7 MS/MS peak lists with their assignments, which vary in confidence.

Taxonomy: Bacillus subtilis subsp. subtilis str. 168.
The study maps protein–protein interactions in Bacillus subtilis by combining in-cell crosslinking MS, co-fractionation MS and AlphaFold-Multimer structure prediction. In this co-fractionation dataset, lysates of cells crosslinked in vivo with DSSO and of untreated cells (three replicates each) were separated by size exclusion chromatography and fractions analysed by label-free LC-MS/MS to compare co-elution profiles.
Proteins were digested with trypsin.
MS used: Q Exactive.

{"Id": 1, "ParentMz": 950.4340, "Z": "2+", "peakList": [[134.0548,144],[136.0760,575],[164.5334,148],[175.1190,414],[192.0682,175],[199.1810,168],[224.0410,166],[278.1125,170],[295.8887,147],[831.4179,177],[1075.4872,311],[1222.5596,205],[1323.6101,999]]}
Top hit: not identified

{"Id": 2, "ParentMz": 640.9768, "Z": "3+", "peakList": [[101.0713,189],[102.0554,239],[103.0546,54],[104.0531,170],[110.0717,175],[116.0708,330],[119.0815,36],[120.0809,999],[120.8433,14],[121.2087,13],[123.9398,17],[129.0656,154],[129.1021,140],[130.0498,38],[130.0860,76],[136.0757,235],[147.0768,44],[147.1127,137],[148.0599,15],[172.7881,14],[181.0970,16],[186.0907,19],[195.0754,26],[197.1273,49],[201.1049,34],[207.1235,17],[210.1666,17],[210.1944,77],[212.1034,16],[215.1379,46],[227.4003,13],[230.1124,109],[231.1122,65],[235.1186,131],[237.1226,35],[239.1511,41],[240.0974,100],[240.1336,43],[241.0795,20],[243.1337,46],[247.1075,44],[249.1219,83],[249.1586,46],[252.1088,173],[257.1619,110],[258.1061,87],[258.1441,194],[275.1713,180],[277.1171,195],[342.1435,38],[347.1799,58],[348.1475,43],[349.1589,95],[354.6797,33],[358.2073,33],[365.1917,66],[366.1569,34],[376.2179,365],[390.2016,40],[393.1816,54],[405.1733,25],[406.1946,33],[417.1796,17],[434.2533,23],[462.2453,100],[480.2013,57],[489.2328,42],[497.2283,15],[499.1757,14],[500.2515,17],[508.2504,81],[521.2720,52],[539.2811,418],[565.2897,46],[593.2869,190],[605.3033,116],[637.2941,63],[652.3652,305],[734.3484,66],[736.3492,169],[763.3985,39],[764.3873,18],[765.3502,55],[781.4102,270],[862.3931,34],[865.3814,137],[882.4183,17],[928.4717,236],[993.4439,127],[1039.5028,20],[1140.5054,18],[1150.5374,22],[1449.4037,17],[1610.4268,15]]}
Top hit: MPHNLE[Methyl]EQFEIYTQK 0.85; MPHNLEE[Methyl]QFEIYTQK 0.05
Identified fragments for the leading candidate: 147.1127 [y1 +K]; 275.1713 [y2 +Q]; 376.2179 [y3 +T]; 539.2811 [y4 +Y]; 652.3652 [y5 +I]; 781.4102 [y6 +E]; 928.4717 [y7 +F]; 366.1569 [b3 +MPH]; 480.2013 [b4 +N]; 593.2869 [b5 +L]; 736.3492 [b6 +E[Methyl]]; 865.3814 [b7 +E]; 993.4439 [b8 +Q]; 497.2283 [b8(2+)]; 1140.5054 [b9 +F]; 129.1021 [y1-H2O]; 130.0860 [y1-NH3]; 257.1619 [y2-H2O]; 258.1441 [y2-NH3]; 358.2073 [y3-H2O]; 521.2720 [y4-H2O]; 763.3985 [y6-H2O]; 764.3873 [y6-NH3]; 1039.5028 [y8-NH3]; 348.1475 [b3-H2O]; 201.1049 [a2]; 565.2897 [a5]; 207.1235 [internal PH-CO]; 212.1034 [internal TQ-H2O]; 215.1379 [internal EI-CO]; 230.1124 [internal TQ]; 235.1186 [internal PH]; 240.0974 [internal EQ-H2O]; 243.1337 [internal EI]; 249.1219 [internal FE-CO]; 252.1088 [internal HN]; 258.1061 [internal EQ]; 277.1171 [internal FE]; 349.1589 [internal PHN]; 365.1917 [internal HNL]; 390.2016 [internal FEI]; 405.1733 [internal EQF]; 406.1946 [internal EIY]; 462.2453 [internal PHNL]; 508.2504 [internal HNLE[Methyl]]; 605.3033 [internal PHNLE[Methyl]]; 734.3484 [internal PHNLE[Methyl]E]; 101.0713 [Q immonium]; 102.0554 [E immonium]; 104.0531 [M immonium]; 110.0717 [H immonium]; 120.0809 [F immonium]; 136.0757 [Y immonium]

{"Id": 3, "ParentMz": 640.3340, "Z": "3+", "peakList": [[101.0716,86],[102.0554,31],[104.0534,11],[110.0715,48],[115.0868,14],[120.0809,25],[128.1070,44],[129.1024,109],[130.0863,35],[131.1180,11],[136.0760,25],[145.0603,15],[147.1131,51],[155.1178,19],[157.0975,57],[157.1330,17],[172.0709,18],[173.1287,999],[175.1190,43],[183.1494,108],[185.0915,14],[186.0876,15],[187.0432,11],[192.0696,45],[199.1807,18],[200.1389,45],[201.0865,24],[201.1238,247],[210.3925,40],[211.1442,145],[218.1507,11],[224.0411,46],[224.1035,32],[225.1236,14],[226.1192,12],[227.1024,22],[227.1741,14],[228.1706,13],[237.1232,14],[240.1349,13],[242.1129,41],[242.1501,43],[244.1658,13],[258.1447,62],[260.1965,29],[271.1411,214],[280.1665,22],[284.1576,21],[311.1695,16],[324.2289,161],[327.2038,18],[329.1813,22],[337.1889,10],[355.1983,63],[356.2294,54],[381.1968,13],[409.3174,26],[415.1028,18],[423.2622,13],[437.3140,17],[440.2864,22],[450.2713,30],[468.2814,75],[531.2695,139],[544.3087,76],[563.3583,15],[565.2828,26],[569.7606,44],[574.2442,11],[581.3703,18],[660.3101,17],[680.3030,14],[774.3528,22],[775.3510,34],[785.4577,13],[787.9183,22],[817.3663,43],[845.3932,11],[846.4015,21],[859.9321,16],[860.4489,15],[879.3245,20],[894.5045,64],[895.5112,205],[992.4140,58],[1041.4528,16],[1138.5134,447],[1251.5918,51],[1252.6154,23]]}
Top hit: TVGSPLLLPSHHDC[+71.0371]MIK 0.90
Identified fragments: 147.1131 [y1 +K]; 260.1965 [y2 +I]; 565.2828 [y4 +C[+71.0371]M]; 680.3030 [y5 +D]; 817.3663 [y6 +H]; 1041.4528 [y8 +SH]; 1138.5134 [y9 +P]; 569.7606 [y9(2+)]; 1251.5918 [y10 +L]; 787.9183 [y13(2+) +PLL]; 859.9321 [y15(2+) +GS]; 201.1238 [b2 +TV]; 258.1447 [b3 +G]; 129.1024 [y1-H2O]; 130.0863 [y1-NH3]; 240.1349 [b3-H2O]; 173.1287 [a2]; 145.0603 [internal GS]; 157.0975 [internal VG]; 183.1494 [internal PL-CO]; 185.0915 [internal SP]; 199.1807 [internal LL-CO]; 211.1442 [internal PL]; 224.1035 [internal GSP-H2O]; 227.1741 [internal LL]; 242.1129 [internal GSP]; 324.2289 [internal PLL]; 355.1983 [internal GSPL]; 437.3140 [internal PLLL]; 104.0534 [M immonium]; 110.0715 [H immonium]

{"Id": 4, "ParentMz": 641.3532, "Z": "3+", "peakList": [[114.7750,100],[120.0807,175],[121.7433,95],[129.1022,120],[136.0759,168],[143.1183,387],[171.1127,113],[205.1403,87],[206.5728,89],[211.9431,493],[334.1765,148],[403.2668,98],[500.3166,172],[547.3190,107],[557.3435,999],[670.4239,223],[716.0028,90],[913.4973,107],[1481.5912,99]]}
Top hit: YGLVAFASSLDQIGPITR[Methyl] 0.40
Identified fragments: 403.2668 [y3 +ITR[Methyl]]; 500.3166 [y4 +P]; 557.3435 [y5 +G]; 670.4239 [y6 +I]; 913.4973 [y8 +DQ]; 334.1765 [b3 +YGL]; 143.1183 [internal GL-CO]; 171.1127 [internal GL]; 120.0807 [F immonium]; 136.0759 [Y immonium]

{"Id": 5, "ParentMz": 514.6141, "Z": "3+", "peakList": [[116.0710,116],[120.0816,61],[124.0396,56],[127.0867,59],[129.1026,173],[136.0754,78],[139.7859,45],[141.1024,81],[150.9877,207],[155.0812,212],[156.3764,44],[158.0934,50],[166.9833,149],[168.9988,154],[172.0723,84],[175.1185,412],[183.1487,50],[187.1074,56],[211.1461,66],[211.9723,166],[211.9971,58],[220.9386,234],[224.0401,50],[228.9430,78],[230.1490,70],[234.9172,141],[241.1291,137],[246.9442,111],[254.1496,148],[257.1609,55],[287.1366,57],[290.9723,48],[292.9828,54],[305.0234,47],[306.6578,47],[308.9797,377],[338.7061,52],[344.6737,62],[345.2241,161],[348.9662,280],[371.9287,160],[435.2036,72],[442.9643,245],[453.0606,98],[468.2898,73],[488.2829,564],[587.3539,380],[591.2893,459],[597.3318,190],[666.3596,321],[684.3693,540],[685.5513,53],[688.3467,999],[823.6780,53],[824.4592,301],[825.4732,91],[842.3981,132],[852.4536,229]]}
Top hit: TKGEPGTGNIVE[Methyl]AVR 0.40
Identified fragments: 175.1185 [y1 +R]; 345.2241 [y3 +AV]; 488.2829 [y4 +E[Methyl]]; 587.3539 [y5 +V]; 230.1490 [b2 +TK]; 842.3981 [b9]; 158.0934 [y1-NH3]; 257.1609 [y2-NH3]

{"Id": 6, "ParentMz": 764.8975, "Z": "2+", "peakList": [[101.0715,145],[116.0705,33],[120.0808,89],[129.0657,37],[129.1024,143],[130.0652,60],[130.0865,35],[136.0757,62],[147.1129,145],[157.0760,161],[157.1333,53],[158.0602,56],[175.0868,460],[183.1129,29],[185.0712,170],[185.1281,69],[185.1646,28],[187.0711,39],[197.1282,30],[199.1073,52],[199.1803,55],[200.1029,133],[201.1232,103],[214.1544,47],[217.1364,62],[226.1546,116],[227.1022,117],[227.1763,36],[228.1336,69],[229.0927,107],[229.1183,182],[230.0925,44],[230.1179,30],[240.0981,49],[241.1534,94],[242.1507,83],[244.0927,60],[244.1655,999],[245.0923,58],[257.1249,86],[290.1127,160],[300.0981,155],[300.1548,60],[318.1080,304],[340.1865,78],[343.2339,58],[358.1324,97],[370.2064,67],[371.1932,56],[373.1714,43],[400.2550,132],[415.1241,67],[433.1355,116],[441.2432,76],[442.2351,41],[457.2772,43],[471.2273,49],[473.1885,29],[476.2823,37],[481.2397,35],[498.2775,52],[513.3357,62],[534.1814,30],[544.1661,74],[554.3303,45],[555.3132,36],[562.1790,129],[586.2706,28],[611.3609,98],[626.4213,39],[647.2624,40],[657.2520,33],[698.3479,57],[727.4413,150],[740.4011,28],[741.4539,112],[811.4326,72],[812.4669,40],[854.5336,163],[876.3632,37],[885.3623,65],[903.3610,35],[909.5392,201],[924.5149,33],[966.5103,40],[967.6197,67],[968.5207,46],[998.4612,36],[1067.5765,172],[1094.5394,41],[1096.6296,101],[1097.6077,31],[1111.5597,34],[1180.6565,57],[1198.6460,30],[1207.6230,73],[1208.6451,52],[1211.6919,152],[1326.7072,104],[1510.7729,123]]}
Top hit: W[Oxidation]DDELLDILGVPK 0.90
Identified fragments: 147.1129 [y1 +K]; 244.1655 [y2 +P]; 343.2339 [y3 +V]; 400.2550 [y4 +G]; 513.3357 [y5 +L]; 626.4213 [y6 +I]; 741.4539 [y7 +D]; 854.5336 [y8 +L]; 967.6197 [y9 +L]; 1211.6919 [y11 +DE]; 1326.7072 [y12 +D]; 318.1080 [b2 +W[Oxidation]D]; 433.1355 [b3 +D]; 562.1790 [b4 +E]; 129.1024 [y1-H2O]; 130.0865 [y1-NH3]; 226.1546 [y2-H2O]; 300.0981 [b2-H2O]; 415.1241 [b3-H2O]; 544.1661 [b4-H2O]; 657.2520 [b5-H2O]; 885.3623 [b7-H2O]; 175.0868 [a1]; 290.1127 [a2]; 534.1814 [a4]; 197.1282 [internal VP]; 199.1803 [internal LL-CO]; 201.1232 [internal LD-CO]; 227.1763 [internal LL]; 229.1183 [internal LD]; 473.1885 [internal DDEL]

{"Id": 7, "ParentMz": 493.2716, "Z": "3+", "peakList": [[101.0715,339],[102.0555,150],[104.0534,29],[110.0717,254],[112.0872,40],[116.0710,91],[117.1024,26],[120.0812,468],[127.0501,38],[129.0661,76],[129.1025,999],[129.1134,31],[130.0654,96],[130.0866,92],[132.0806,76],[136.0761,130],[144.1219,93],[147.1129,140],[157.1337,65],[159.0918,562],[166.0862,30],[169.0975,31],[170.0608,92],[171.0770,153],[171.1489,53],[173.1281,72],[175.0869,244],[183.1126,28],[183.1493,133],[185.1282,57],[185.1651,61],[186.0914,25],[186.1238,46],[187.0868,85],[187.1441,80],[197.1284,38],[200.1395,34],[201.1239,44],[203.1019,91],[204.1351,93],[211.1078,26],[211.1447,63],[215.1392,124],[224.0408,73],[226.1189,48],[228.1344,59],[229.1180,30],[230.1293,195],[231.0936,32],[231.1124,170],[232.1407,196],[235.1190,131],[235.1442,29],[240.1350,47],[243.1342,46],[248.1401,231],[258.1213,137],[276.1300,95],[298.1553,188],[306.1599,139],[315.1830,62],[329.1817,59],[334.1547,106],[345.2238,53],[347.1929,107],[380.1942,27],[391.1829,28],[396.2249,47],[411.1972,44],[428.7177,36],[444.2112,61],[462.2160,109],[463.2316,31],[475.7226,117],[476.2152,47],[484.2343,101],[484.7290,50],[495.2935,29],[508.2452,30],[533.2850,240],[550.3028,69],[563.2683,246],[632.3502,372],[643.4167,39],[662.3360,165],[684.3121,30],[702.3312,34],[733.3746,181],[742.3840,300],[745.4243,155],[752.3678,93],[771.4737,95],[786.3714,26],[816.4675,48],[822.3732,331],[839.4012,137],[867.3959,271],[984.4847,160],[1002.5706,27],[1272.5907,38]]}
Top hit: HPGAVAVLAVTDE[Methyl]GK 0.90
Identified fragments: 147.1129 [y1 +K]; 204.1351 [y2 +G]; 347.1929 [y3 +E[Methyl]]; 462.2160 [y4 +D]; 563.2683 [y5 +T]; 662.3360 [y6 +V]; 733.3746 [y7 +A]; 396.2249 [y12(3+)]; 235.1190 [b2 +HP]; 533.2850 [b6]; 632.3502 [b7 +V]; 745.4243 [b8 +L]; 816.4675 [b9 +A]; 129.1025 [y1-H2O]; 130.0866 [y1-NH3]; 186.1238 [y2-H2O]; 329.1817 [y3-H2O]; 444.2112 [y4-H2O]; 226.1189 [internal PGA]; 228.1344 [internal GAV]; 495.2935 [internal PGAVAV]; 110.0717 [H immonium]